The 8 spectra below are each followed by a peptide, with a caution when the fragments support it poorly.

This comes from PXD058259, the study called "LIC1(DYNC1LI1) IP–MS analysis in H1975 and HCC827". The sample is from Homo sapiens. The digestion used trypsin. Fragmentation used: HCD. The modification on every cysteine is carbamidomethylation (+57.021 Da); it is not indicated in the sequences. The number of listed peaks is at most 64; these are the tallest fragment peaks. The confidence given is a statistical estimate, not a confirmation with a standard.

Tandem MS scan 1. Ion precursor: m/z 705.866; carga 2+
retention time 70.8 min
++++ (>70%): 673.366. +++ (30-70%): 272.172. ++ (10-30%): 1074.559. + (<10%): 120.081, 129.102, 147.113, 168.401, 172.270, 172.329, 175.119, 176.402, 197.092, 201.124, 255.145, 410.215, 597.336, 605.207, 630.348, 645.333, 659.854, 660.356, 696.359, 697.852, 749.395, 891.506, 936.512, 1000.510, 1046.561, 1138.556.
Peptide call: unassigned
Measured neutral mass: 1409.717 Da

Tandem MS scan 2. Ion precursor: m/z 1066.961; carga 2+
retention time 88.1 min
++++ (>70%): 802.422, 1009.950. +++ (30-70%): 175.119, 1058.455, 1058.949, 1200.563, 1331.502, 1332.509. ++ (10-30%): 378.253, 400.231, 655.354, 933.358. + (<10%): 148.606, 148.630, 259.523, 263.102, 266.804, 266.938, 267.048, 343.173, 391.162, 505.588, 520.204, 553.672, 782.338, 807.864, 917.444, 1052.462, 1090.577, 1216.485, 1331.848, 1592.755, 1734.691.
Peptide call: DFQEYVEPGEDFPASPQR, carrying a sodium ion in place of a proton (+21.982 Da) at an undetermined site 0.90
From protein: Cytoplasmic dynein 1 light intermediate chain 1 (DYNC1LI1, Q9Y6G9); Measured neutral mass: 2131.907 Da
Interpreted peaks:
175.119 → y1
263.102 → b2
391.162 → b3
400.231 → y3
520.204 → b4
655.354 → y6
782.338 → b6
802.422 → y7
917.444 → y8
933.358 → b7
1058.455 → precursor-NH3²⁺
1058.949 → precursor-NH3²⁺ M+1
1200.563 → y11
1216.485 → b10
1331.502 → b11

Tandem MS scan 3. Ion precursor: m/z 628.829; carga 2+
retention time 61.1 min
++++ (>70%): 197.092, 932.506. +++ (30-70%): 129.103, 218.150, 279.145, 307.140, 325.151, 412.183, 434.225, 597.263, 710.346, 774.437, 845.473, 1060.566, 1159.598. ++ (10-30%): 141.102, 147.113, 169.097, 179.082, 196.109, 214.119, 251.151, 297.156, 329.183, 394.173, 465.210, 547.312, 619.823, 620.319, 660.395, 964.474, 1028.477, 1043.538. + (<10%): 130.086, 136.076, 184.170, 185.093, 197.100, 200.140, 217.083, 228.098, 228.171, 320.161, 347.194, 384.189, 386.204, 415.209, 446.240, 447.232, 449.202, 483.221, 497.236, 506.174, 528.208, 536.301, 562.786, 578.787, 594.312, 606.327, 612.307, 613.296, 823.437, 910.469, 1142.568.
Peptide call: PPEDGTLLSEAK 0.90
Chemical formula: C54H89N13O21; From protein: Centrosomal protein of 131 kDa (CEP131, Q9UPN4); Measured neutral mass: 1255.643 Da; Order taken from the database: P2-T6
Interpreted peaks:
129.103 → y1-H2O
130.086 → y1-NH3
147.113 → y1
200.140 → y2-H2O
218.150 → y2
329.183 → y3-H2O
347.194 → y3
434.225 → y4
547.312 → y5
597.263 → b6
619.823 → precursor-H2O²⁺
620.319 → precursor-NH3²⁺
660.395 → y6
710.346 → b7
910.469 → b9
1142.568 → y11-NH3
1159.598 → y11

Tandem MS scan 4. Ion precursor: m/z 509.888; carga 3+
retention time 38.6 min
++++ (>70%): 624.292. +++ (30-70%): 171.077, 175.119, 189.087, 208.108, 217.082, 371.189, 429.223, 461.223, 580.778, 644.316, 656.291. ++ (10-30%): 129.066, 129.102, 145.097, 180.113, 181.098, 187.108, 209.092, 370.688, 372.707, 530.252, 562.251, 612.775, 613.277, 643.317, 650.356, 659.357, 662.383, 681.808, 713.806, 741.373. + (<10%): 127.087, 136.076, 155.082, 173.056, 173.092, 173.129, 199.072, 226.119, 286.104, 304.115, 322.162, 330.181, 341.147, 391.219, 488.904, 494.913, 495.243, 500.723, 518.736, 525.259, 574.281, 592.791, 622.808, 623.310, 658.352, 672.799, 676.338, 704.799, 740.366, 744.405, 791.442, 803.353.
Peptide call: TDSTSDGRPAW[Dioxidation]M[Oxidation]R 0.85
Chemical formula: C60H94N20O25S; From protein: Cytoplasmic dynein 1 heavy chain 1 (DYNC1H1, Q14204); Measured neutral mass: 1526.642 Da; Order taken from the database: G7-M12
Interpreted peaks:
175.119 → y1
189.087 → a2
199.072 → b2-H2O
217.082 → b2
286.104 → b3-H2O
304.115 → b3
429.223 → y7-CH4SO²⁺
461.223 → y7²⁺
518.736 → y8²⁺
530.252 → y9-CH4SO²⁺
562.251 → y9²⁺
580.778 → y10-CH4SO²⁺
612.775 → y10²⁺
613.277 → y10²⁺ M+1
624.292 → y11-CH4SO²⁺
644.316 → y5-CH4SO
656.291 → y11²⁺
681.808 → y12-CH4SO²⁺
704.799 → y12-H2O²⁺
713.806 → y12²⁺

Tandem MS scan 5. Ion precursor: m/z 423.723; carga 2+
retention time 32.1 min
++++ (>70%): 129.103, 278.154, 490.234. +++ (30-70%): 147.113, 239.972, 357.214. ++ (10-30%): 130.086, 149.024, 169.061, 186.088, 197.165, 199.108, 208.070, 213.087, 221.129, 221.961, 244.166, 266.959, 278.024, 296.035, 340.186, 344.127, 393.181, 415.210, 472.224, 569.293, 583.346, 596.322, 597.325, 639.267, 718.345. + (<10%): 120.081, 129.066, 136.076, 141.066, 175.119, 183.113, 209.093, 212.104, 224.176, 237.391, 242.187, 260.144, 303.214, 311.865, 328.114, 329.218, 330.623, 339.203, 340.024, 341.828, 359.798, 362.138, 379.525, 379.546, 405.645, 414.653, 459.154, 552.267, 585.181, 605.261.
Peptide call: KIDPN[Deamidated]MK 0.99
Chemical formula: C36H63N9O12S; From protein: Cytoplasmic dynein 1 light intermediate chain 1 (DYNC1LI1, Q9Y6G9); Measured neutral mass: 845.431 Da; Order taken from the database: none
Interpreted peaks:
129.103 → y1-H2O
130.086 → y1-NH3
147.113 → y1
213.087 → internal DP
224.176 → b2-H2O
242.187 → b2
260.144 → y2-H2O
278.154 → y2
328.114 → internal DPN[Deamidated]
329.218 → a3
339.203 → b3-H2O
340.186 → b3-NH3
344.127 → internal PN[Deamidated]M
357.214 → b3
393.181 → y3
415.210 → precursor-NH3²⁺
459.154 → internal DPN[Deamidated]M
472.224 → y4-H2O
490.234 → y4
552.267 → b5-NH3
569.293 → b5
605.261 → y5
718.345 → y6

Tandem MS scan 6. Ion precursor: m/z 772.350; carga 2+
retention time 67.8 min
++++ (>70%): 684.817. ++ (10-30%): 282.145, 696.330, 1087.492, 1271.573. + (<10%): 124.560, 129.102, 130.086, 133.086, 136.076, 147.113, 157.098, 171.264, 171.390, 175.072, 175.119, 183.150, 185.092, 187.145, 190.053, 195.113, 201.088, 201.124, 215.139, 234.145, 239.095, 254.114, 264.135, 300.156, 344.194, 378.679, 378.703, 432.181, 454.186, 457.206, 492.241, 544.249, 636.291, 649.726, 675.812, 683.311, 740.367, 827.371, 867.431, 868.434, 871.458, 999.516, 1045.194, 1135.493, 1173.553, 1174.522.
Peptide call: SSPPSPYMGFSGNSK at M+1 0.99
Chemical formula: C67H99N17O23S; From protein: Ubiquitin carboxyl-terminal hydrolase 43 (USP43, Q70EL4); Measured neutral mass: 1542.685 Da (M+1 peak); Order taken from the database: P6-Y7, G9-F10, S11-N13
Interpreted peaks:
129.102 → y1-H2O
130.086 → y1-NH3
136.076 → Imm-Y
147.113 → y1
157.098 → internal SP-CO
175.072 → b2
185.092 → internal SP
195.113 → internal PP
234.145 → y2
254.114 → b3-H2O
264.135 → internal SPP-H2O
282.145 → internal SPP
492.241 → y5
544.249 → y10²⁺
636.291 → y12²⁺
675.812 → y13-H2O²⁺
684.817 → y13²⁺
696.330 → y7
827.371 → y8
1087.492 → y10
1174.522 → y11
1271.573 → y12

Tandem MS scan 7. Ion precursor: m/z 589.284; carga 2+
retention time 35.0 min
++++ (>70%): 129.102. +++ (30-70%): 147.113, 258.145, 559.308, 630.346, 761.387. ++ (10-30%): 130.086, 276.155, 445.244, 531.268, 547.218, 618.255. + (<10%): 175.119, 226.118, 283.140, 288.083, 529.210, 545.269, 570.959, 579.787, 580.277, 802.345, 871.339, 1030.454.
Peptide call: DGDKMAPSVEK at M+1 0.99
Chemical formula: C48H81N13O19S; From protein: Cytoplasmic dynein 1 heavy chain 1 (DYNC1H1, Q14204); Measured neutral mass: 1176.553 Da (M+1 peak); Order taken from the database: G2-D3, P7-S8
Interpreted peaks:
129.102 → y1-H2O
130.086 → y1-NH3
147.113 → y1
258.145 → y2-H2O
276.155 → y2
288.083 → b3
445.244 → y8²⁺
529.210 → b5-H2O
531.268 → y10²⁺
547.218 → b5
559.308 → y5
618.255 → b6
630.346 → y6
761.387 → y7
802.345 → b8
1030.454 → b10

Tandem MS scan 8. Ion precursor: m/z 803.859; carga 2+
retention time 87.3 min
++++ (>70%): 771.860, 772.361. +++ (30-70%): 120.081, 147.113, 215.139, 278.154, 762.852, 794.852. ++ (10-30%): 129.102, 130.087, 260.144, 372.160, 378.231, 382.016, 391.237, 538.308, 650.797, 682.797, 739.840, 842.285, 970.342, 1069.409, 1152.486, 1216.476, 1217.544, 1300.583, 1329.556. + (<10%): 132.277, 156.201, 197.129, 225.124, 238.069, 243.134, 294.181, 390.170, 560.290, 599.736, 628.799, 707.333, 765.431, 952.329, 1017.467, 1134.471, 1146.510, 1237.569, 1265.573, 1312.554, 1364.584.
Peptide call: EIM[Oxidation]AEDDQVFLMK with a sodium ion in place of a proton (+21.982 Da) (unlocalised) 0.90
From protein: Cytoplasmic dynein 1 light intermediate chain 1 (DYNC1LI1, Q9Y6G9); Measured neutral mass: 1605.703 Da
Interpreted peaks:
120.081 → Imm-F
129.102 → y1-H2O
130.087 → y1-NH3
147.113 → y1
215.139 → a2
225.124 → b2-H2O
243.134 → b2
260.144 → y2-H2O
278.154 → y2
372.160 → b3-H2O
390.170 → b3
391.237 → y3
538.308 → y4
650.797 → y11-CH4SO²⁺
682.797 → y11²⁺
765.431 → y6
771.860 → precursor-CH4SO²⁺
772.361 → precursor-CH4SO²⁺ M+1
794.852 → precursor-H2O²⁺
842.285 → b7
952.329 → b8-H2O
970.342 → b8
1017.467 → y8
1069.409 → b9
1146.510 → y9
1152.486 → b10-CH4SO
1216.476 → b10
1217.544 → y10
1265.573 → b11-CH4SO
1300.583 → y11-CH4SO
1329.556 → b11
1364.584 → y11